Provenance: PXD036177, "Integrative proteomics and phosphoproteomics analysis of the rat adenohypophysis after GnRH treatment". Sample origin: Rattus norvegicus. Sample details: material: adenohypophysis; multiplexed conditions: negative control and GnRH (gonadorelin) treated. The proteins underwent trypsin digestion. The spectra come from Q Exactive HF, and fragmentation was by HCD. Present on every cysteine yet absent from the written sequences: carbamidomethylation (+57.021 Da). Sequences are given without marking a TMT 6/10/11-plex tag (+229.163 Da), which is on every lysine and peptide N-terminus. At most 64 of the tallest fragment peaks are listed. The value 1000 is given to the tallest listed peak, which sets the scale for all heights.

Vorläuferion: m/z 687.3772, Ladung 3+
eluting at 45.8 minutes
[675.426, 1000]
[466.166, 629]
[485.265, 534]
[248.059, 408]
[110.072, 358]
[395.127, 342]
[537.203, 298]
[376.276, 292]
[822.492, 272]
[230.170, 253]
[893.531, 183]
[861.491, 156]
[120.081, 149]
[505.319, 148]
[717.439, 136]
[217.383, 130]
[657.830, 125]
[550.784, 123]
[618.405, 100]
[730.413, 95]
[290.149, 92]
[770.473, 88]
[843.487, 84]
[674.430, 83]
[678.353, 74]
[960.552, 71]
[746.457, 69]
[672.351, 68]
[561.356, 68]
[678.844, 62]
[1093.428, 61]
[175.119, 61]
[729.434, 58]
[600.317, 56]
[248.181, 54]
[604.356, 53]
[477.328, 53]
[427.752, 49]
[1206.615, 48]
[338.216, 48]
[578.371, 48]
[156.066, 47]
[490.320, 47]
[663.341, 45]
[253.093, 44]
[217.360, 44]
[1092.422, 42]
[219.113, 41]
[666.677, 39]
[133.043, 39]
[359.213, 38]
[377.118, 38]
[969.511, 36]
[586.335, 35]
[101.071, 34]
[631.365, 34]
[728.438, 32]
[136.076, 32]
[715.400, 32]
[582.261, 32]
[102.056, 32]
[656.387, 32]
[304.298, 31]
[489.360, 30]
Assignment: VTSSLHDMVDQLEK (confidence 99%)
Modified residues: only the fixed ones | Error: +3.5 ppm | Intensity explained: 38% | Bonds covered: 10 of 13 | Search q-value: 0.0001 | Source protein: NBAS subunit of NRZ tethering complex (Nbas, F1M0U5) | Protein positions: 1063-1076 | Species: Rattus norvegicus | Precursor neutral mass: 2059.110 Da | Order taken from the database: V1-S4
Matched peaks: {"101.071": "imm. Q", "102.056": "imm. E", "110.072": "imm. H", "230.170": "tag ion", "376.276": "y1", "427.752": "b6^2", "485.265": "b7^2", "505.319": "y2", "550.784": "b8^2", "586.335": "b4-H2O", "600.317": "b9^2", "604.356": "b4", "618.405": "y3", "657.830": "b10^2", "663.341": "y9-H2O^2", "672.351": "y9^2", "717.439": "b5", "728.438": "y4-H2O", "729.434": "y4-NH3", "746.457": "y4", "843.487": "y5-H2O", "861.491": "y5", "960.552": "y6", "969.511": "b7", "1206.615": "y8"}